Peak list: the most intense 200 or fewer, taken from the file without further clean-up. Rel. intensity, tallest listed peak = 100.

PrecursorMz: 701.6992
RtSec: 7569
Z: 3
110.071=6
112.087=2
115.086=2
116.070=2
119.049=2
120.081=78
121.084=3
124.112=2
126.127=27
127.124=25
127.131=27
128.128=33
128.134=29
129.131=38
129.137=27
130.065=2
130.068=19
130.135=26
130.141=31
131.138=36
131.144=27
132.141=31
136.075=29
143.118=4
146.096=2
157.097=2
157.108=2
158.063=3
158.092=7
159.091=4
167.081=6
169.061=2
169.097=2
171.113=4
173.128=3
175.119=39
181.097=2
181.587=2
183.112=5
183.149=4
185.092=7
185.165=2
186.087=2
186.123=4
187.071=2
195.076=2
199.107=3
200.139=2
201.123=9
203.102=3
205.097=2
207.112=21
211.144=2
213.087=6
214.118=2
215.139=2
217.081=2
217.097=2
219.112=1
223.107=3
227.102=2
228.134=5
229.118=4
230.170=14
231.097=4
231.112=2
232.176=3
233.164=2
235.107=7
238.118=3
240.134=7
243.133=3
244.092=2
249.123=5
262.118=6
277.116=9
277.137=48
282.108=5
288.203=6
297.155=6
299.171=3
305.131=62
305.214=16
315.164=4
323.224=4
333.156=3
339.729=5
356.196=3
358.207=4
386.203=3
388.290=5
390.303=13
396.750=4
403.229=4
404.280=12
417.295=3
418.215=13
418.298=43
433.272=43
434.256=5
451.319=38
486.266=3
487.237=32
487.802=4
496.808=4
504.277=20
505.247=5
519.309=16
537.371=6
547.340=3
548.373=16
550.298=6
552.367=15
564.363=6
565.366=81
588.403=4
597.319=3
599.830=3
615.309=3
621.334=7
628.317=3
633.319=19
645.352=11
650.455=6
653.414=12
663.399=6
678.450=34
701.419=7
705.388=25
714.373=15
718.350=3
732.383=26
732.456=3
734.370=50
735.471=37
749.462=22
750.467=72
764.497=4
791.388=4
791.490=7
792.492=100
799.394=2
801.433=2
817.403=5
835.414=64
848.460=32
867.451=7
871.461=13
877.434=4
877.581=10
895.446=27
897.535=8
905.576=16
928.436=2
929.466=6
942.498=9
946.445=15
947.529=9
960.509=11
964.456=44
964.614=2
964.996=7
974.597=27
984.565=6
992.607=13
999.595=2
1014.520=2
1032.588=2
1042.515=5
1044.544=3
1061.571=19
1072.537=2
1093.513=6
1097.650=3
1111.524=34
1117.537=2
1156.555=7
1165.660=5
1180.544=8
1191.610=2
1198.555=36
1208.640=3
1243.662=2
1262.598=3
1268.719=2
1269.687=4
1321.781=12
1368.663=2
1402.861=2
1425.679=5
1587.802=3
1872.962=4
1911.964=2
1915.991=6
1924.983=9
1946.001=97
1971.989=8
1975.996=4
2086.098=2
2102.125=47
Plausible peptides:
* [TMTpro]-QPDSYFNVLNAFLDR	99%
Formula: C90[13C]7H144N22[15N]2O28
Theoretical neutral mass: 2102.0757 Da
Matched intensity: 31%
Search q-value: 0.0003
Protein: Cysteine protease ATG4B (Atg4b, Q8BGE6)
Residues: 104-118
Protein's organism: Mus musculus
Stretches of unproven order: P2-D3, L9-N10, L13-D14
Fragment assignments: [(175.119, "y(1)"), (403.229, "y(3)"), (550.298, "y(4)"), (621.334, "y(5)"), (848.460, "y(7)"), (947.529, "y(8)"), (1061.571, "y(9)"), (1208.640, "y(10)"), (433.272, "b(1)"), (645.352, "b(3)"), (732.383, "b(4)"), (895.446, "b(5)"), (1042.515, "b(6)"), (1156.555, "b(7)"), (157.108, "y(1)-H2O"), (158.092, "y(1)-NH3"), (386.203, "y(3)-NH3"), (718.350, "y(6)-NH3"), (1044.544, "y(9)-NH3"), (1191.610, "y(10)-NH3"), (714.373, "b(4)-H2O"), (877.434, "b(5)-H2O"), (867.451, "a(5)"), (1014.520, "a(6)"), (112.087, "imm. R-NH3"), (120.081, "imm. F"), (136.075, "imm. Y"), (305.214, "whole tag"), (126.127, "reporter"), (127.124, "reporter"), (127.131, "reporter"), (128.128, "reporter"), (128.134, "reporter"), (129.131, "reporter"), (129.137, "reporter"), (130.135, "reporter"), (130.141, "reporter"), (131.138, "reporter"), (131.144, "reporter"), (132.141, "reporter"), (121.084, "imm. F isotope")]
Probably co-isolated: [TMTpro]-LFIGGLSFETTEESLR/3 at m/z 701.71, with y(2) 288.203, y(4) 504.277, b(2) 565.366, y(5) 633.319, b(3) 678.450, y(6) 734.370, b(4) 735.471, b(5) 792.492, y(7) 835.414, b(6) 905.576, y(8) 964.456, b(7) 992.607, y(9) 1111.524, y(10) 1198.555, b(9) 1268.719, y(12) 1368.663, y(13) 1425.679

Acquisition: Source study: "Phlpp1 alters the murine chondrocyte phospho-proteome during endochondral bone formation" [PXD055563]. Species: Mus musculus. Enzyme: trypsin. Acquisition instrument: Orbitrap Fusion Lumos.